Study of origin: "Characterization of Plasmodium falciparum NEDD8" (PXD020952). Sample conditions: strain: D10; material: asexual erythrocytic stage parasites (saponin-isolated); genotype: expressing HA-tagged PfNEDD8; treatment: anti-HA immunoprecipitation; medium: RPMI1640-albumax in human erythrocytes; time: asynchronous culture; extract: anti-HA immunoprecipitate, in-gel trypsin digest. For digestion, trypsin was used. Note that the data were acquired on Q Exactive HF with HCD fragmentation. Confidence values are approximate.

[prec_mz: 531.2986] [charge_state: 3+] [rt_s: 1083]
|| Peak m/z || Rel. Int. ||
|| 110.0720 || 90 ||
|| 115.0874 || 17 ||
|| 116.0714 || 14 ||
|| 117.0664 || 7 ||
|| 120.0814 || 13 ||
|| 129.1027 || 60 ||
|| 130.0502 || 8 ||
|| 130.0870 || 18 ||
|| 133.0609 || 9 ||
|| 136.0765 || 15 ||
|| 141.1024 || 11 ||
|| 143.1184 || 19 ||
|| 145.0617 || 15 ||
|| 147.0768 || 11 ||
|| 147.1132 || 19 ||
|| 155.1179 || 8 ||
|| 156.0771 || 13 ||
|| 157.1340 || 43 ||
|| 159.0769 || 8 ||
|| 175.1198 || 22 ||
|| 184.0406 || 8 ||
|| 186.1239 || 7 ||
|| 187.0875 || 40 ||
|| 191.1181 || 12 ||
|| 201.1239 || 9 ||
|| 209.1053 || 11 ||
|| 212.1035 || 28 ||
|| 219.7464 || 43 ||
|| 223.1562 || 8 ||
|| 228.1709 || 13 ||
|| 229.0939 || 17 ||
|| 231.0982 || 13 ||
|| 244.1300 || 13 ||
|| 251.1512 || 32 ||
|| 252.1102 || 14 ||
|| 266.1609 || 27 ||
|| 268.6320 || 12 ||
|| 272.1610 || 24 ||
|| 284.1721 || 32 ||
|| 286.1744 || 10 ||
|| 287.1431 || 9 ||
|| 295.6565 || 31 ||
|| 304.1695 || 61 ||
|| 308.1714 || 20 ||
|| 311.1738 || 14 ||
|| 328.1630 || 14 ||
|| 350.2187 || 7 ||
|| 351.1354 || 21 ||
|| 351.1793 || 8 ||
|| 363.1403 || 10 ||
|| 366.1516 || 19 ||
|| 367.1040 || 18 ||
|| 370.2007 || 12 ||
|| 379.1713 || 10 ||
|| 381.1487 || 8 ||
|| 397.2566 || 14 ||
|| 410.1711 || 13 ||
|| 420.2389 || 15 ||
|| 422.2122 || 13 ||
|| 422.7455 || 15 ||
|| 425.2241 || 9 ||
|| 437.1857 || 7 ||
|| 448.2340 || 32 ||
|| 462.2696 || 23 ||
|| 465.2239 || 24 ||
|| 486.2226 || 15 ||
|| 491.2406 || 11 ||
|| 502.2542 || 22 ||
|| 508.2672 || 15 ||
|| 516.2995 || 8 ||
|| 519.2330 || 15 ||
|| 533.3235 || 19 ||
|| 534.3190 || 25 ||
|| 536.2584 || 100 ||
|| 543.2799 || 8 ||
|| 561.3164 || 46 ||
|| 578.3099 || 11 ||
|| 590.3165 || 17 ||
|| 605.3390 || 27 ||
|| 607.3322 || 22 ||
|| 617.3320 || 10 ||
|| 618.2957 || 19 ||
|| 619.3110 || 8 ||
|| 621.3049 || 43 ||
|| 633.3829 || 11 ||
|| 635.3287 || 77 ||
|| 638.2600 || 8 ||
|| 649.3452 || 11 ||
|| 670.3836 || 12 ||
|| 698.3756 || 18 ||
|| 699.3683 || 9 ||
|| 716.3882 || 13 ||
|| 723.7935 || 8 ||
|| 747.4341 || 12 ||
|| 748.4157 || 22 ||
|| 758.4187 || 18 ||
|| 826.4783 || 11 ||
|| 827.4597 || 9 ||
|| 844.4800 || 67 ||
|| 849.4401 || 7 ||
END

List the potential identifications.
VAHNNVLPNVHLHK
Conf.: 0.99

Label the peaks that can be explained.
[(536.26, "b5"), (110.07, "immonium H"), (635.33, "b6"), (844.48, "y7"), (129.10, "y1-H2O"), (561.32, "int PNVHL"), (448.23, "int PNVH"), (284.17, "y2"), (266.16, "y2-H2O"), (534.32, "y4"), (465.22, "int HNNV"), (607.33, "a6"), (748.42, "b7"), (308.17, "b3"), (366.15, "int HNN"), (618.30, "b6-NH3"), (143.12, "a2"), (147.11, "y1"), (130.09, "y1-NH3"), (698.38, "int PNVHLH"), (519.23, "b5-NH3"), (422.75, "y7 2+"), (508.27, "a5"), (328.16, "int NNV"), (311.17, "int PNV"), (397.26, "y3"), (422.21, "b4"), (747.43, "y6"), (268.63, "b5 2+"), (633.38, "y5"), (827.46, "b8-H2O"), (351.18, "int NVH"), (350.22, "int VHL")]

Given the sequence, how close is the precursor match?
m/z calculated: 531.2987. Resulting error: -0.2 ppm.